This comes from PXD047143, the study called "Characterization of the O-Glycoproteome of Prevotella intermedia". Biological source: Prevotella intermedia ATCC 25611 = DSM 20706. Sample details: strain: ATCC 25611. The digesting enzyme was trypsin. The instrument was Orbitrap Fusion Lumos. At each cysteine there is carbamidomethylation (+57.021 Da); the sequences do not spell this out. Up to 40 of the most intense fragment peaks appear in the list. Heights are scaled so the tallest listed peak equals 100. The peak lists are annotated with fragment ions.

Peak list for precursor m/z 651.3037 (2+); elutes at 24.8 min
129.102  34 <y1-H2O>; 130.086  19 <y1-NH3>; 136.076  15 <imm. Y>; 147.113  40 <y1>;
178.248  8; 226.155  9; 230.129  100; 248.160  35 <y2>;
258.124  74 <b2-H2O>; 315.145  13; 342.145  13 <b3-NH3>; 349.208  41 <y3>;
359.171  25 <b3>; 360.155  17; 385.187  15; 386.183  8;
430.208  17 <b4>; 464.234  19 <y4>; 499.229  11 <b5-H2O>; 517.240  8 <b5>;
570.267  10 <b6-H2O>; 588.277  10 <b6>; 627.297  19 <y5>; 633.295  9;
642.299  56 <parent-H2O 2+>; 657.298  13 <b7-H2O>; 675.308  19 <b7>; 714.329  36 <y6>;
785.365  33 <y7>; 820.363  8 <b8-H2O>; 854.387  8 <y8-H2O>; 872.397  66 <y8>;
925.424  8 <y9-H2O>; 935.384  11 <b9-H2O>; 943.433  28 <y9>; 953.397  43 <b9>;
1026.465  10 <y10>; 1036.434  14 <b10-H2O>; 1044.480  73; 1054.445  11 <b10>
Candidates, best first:
#1 QFT[-18.0106]ASASYDTTK	0.25
#2 something else	0.75
Observed mass: 1300.593 Da